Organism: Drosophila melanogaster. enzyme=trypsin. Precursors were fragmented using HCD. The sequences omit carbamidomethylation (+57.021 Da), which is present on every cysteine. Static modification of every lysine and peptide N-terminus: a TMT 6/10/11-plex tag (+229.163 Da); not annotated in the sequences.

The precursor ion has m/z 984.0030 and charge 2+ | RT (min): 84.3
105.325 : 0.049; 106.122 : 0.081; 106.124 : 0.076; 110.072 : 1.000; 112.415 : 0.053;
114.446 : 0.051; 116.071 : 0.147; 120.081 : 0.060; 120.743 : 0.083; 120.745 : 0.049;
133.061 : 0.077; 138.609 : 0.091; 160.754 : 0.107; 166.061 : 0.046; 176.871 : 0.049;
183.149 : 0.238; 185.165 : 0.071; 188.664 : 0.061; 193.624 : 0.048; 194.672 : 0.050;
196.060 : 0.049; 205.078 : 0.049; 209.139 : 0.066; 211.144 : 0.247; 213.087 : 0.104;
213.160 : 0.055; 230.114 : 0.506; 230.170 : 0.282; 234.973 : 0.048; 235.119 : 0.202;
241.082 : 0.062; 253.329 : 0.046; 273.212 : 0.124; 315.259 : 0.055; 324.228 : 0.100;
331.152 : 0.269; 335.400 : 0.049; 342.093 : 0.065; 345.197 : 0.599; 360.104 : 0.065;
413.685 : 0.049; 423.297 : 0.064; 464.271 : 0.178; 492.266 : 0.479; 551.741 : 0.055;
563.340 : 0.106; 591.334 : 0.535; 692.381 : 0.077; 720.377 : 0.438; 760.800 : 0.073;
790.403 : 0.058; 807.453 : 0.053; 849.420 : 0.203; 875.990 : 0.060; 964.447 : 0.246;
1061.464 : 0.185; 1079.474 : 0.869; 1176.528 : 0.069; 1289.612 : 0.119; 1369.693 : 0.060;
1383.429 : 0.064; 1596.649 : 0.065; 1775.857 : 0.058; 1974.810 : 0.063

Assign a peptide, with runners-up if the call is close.
DFVEEDDPLLVVHPN
Confidence in the match: confident, 99%
Close rivals: n/a

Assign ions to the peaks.
- imm(H), 110.072
- imm(F), 120.081
- y1, 133.061
- internal-PL-28, 183.149
- internal-LV-28, 185.165
- internal-PL, 211.144
- y2-17, 213.087
- internal-LV, 213.160
- y2, 230.114
- cleaved tag, 230.170
- internal-HP, 235.119
- internal-PLL, 324.228
- internal-EDD-18, 342.093
- b1, 345.197
- internal-EDD, 360.104
- internal-PLLV, 423.297
- a2, 464.271
- b2, 492.266
- a3, 563.340
- b3, 591.334
- a4, 692.381
- b4, 720.377
- b5, 849.420
- b6, 964.447
- b7-18, 1061.464
- b7, 1079.474
- b8, 1176.528
- b9, 1289.612

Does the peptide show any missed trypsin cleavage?
No missed sites.

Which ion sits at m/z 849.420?
It is b5 at m/z 849.420: the first 5 residues (DFVEE), charge 1+.

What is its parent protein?
DNA replication licensing factor Mcm6 (Mcm6, Q9V461), residues 799 to 813.

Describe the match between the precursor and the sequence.
The theoretical value, m/z 984.0016, yields a relative error of +1.4 ppm.